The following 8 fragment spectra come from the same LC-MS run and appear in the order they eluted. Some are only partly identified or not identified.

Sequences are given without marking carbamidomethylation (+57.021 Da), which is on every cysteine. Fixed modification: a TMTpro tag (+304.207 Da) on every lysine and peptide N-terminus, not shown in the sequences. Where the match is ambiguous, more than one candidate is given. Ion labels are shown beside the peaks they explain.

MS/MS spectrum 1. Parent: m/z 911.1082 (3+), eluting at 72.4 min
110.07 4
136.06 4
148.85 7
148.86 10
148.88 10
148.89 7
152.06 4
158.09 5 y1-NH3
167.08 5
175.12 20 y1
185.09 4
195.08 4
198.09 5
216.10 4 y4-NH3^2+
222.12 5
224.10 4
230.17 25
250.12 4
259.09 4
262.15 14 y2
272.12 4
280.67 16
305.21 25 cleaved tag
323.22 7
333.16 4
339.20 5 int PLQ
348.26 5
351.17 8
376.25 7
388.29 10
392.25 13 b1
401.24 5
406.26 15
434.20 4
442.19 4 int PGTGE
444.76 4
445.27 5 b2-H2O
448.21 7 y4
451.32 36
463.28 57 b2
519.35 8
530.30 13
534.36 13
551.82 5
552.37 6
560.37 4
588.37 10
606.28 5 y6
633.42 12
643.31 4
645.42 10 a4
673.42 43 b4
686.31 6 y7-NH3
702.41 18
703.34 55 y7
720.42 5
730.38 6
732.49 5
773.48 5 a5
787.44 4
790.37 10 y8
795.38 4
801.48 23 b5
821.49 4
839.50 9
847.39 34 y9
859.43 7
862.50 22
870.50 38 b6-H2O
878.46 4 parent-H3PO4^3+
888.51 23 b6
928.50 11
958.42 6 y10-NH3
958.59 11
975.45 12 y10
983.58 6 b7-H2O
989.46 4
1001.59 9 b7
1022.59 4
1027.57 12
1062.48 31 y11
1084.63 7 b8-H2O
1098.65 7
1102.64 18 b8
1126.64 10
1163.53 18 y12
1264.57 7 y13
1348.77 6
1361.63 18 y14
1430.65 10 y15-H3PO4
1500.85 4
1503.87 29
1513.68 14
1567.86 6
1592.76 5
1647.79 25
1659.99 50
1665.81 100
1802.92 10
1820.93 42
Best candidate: SAPLQSLTTS[Phospho]PTTSQGSPGTGESR
Confidence: 95%
Alternatives: none in contention
Order taken from the database: P3-L4, T9-S10, G19-T20, G21-E22

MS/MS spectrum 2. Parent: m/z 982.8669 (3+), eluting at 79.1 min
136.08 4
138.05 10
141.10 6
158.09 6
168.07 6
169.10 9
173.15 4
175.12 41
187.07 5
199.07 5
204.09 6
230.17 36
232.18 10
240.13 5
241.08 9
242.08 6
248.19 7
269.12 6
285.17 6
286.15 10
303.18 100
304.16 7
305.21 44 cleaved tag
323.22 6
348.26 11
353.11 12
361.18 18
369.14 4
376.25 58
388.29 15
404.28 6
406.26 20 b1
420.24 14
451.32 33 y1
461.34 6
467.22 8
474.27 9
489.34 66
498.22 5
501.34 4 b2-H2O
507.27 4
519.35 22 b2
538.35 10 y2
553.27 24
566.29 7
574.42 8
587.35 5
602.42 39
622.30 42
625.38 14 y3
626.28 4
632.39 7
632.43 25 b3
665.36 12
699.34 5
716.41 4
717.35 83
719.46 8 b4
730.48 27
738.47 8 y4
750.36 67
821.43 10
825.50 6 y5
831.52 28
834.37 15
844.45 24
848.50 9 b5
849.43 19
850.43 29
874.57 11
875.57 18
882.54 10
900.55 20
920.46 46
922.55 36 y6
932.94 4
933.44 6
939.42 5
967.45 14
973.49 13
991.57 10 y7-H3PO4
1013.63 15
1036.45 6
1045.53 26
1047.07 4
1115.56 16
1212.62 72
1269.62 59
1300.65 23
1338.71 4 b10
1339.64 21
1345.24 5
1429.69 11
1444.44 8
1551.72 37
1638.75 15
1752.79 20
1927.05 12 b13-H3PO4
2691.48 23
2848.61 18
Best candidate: TLLSETSSQSSKS[Phospho]PSLSSK
Confidence: 60%
Alternatives: TLLSET[Phospho]SSQSSKSPSLSSK 15%; TLLSETS[Phospho]SQSSKSPSLSSK 5%
The doubt is over which residue is modified.

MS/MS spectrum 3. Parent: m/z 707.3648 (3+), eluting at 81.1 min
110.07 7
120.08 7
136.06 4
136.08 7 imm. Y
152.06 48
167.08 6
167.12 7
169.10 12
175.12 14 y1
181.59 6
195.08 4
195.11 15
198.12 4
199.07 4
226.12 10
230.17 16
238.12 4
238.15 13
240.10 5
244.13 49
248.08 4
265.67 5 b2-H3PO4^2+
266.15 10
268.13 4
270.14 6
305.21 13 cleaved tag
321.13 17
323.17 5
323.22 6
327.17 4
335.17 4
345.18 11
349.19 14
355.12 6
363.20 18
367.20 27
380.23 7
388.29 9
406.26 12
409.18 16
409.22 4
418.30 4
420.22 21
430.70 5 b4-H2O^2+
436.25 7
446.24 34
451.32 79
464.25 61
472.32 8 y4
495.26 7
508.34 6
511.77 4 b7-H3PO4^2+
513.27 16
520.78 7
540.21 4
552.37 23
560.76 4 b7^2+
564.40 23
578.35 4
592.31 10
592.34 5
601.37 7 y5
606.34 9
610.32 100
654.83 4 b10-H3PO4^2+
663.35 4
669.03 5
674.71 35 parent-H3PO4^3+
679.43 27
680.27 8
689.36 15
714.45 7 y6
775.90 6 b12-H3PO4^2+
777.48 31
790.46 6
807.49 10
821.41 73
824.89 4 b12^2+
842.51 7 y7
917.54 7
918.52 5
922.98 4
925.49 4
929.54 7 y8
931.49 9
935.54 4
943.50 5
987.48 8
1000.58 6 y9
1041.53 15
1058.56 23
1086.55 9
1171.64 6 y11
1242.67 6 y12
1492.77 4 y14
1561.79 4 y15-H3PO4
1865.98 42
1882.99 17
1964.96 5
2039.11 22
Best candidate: RS[Phospho]YSAGNASQLELLAR
Confidence: 70%
Alternatives: RSYS[Phospho]AGNASQLELLAR 20%
The doubt is over which residue is modified.

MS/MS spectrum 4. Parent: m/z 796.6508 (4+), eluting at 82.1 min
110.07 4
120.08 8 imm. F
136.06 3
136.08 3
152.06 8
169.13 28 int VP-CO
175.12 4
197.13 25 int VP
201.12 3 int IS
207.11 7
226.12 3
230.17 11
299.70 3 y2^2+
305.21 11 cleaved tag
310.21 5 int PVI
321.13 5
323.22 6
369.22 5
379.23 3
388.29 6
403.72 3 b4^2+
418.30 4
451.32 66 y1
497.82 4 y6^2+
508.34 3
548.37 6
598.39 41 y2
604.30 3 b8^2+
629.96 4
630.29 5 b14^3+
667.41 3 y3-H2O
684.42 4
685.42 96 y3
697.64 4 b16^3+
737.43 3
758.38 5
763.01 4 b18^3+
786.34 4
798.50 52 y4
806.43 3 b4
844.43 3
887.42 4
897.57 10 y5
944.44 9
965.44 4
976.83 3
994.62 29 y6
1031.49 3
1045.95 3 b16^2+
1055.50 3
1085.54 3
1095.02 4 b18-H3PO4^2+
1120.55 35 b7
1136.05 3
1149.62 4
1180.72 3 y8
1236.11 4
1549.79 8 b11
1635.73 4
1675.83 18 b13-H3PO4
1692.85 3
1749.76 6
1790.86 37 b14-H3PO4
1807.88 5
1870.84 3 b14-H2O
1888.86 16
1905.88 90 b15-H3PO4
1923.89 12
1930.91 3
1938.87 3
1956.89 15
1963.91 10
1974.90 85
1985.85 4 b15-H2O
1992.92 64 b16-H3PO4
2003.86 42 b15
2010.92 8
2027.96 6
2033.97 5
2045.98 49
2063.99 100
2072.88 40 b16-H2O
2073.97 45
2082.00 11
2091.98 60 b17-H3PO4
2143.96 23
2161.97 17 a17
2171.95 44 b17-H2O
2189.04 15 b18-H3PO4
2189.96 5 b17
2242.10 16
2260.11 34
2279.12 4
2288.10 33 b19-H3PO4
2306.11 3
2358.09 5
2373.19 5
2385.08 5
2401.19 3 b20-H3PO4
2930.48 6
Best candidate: RESEAQDSVSRGS[Phospho]DDSVPVISFK
Confidence: 65%
Alternatives: RESEAQDSVS[Phospho]RGSDDSVPVISFK 25%; RESEAQDS[Phospho]VSRGSDDSVPVISFK 5%
The doubt is over which residue is modified.

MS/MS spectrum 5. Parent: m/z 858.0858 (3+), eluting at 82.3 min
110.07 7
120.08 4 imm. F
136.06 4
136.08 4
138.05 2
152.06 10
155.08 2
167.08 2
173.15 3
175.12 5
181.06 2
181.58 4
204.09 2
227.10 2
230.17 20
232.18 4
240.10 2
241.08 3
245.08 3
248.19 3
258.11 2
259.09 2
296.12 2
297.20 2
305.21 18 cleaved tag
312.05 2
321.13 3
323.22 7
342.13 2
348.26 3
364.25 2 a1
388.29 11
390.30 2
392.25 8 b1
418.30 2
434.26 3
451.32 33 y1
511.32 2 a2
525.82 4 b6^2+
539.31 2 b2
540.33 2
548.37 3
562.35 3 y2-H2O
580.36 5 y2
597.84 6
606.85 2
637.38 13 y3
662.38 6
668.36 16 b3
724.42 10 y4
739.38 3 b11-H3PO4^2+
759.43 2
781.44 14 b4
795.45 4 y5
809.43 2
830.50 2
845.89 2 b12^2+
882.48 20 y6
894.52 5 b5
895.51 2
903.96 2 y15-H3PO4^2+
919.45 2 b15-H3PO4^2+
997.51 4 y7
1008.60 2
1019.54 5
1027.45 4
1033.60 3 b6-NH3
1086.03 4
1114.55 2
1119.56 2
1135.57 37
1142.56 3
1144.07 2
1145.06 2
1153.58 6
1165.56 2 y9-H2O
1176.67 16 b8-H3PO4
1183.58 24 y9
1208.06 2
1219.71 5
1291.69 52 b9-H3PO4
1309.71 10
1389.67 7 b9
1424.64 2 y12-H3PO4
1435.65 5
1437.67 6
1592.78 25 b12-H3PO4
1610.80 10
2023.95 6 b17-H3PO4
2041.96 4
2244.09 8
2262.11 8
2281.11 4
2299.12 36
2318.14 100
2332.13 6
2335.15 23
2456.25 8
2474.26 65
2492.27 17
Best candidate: SFEILRGS[Phospho]DGEDSASGEK
Confidence: 99%
Alternatives: none in contention
Order taken from the database: G7-D9, G10-E11

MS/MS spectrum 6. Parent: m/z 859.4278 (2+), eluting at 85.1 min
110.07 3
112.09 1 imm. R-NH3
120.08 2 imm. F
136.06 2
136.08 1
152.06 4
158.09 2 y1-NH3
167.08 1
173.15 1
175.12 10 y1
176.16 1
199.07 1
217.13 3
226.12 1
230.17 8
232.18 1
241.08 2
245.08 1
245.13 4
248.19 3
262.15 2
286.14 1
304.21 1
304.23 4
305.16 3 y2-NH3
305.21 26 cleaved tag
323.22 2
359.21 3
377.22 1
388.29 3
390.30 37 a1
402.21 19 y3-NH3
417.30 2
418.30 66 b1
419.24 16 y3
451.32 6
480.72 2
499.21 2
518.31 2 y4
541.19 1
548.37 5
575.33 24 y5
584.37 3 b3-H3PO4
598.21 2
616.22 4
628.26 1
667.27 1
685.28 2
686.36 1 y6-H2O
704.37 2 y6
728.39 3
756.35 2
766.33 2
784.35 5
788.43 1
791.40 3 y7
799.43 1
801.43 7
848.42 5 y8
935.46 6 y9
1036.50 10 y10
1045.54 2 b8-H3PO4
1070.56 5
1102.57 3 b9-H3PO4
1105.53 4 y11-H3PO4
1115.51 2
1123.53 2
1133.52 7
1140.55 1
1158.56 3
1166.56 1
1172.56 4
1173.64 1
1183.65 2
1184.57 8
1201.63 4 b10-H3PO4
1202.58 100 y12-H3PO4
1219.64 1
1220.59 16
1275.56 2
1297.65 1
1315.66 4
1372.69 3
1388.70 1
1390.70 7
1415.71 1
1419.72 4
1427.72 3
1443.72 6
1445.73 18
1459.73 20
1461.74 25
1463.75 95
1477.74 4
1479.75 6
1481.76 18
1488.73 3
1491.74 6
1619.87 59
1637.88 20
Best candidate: LPS[Phospho]TSGSEGVPFR
Confidence: 98%
Alternatives: none in contention
Order taken from the database: P2-S3, P11-F12

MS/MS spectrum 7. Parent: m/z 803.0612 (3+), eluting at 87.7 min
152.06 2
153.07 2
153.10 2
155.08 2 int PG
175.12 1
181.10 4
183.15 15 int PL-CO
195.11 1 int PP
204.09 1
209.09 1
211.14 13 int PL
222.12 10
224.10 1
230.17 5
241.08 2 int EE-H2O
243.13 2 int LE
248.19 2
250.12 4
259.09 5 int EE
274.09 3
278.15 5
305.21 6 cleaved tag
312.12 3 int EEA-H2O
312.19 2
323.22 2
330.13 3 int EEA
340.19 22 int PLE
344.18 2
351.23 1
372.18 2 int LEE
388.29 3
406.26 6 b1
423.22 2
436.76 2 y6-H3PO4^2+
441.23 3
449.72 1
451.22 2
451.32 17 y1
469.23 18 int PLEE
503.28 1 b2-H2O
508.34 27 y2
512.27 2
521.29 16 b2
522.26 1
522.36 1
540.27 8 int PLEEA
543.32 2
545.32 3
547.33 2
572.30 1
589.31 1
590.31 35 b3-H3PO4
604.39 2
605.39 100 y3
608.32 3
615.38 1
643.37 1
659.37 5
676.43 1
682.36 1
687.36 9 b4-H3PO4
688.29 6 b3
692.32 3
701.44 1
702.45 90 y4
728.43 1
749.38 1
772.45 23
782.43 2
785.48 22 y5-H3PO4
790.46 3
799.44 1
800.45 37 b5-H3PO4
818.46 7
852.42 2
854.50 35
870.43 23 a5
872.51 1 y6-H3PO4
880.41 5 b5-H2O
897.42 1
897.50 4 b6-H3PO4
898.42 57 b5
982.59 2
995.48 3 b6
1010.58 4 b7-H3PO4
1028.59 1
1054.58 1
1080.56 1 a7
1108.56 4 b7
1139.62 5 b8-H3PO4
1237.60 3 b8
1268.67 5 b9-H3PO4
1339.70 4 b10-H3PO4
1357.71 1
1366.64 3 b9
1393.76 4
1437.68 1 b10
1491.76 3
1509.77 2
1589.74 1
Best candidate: TDS[Phospho]PLPLEEAST[Phospho]PPGK
Confidence: 95%
Alternatives: none in contention
Order taken from the database: P4-L5, S11-T12

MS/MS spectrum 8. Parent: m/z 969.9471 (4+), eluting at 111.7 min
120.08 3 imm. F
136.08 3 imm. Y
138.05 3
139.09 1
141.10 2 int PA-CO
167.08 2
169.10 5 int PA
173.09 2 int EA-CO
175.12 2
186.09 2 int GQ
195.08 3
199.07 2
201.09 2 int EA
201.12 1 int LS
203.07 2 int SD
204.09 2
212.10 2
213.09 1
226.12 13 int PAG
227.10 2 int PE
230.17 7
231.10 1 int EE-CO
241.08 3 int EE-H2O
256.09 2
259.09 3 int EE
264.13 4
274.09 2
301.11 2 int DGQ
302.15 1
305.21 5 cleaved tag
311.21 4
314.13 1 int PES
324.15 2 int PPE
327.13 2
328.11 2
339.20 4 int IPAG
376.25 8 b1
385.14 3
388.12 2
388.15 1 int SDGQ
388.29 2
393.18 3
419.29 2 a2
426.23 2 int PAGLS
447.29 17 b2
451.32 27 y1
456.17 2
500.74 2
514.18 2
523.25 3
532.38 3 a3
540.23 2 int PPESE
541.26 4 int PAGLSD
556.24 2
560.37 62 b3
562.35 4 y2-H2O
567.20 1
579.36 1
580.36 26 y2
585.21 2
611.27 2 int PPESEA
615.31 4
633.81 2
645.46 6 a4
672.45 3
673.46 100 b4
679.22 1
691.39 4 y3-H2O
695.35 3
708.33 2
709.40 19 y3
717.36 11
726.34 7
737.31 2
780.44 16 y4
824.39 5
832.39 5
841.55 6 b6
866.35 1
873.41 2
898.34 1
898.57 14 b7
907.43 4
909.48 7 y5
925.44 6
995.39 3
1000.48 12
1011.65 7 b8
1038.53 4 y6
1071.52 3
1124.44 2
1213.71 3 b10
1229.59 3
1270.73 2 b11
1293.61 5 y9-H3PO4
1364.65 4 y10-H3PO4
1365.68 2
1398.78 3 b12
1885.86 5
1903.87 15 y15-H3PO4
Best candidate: AALIPAGLSDGQFYS[Phospho]PPESEAGS[Phospho]EEEAEEK
Confidence: 80%
Alternatives: AALIPAGLSDGQFY[Phospho]SPPESEAGS[Phospho]EEEAEEK 10%; AALIPAGLSDGQFYSPPES[Phospho]EAGS[Phospho]EEEAEEK 5%
The doubt is over which residue is modified.

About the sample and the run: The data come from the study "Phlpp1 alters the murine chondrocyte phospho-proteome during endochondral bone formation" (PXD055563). Sample source (organism): Mus musculus. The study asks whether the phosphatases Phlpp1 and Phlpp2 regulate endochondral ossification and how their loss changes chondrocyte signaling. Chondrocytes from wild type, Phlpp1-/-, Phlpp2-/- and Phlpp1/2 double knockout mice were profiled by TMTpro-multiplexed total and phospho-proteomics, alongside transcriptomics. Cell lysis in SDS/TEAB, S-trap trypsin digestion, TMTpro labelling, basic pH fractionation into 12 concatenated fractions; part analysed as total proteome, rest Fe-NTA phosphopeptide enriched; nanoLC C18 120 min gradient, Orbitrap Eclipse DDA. The sample: material: chondrocytes; extract: phosphopeptide enriched (Fe-NTA); fraction: 08. Proteolysis was carried out with trypsin.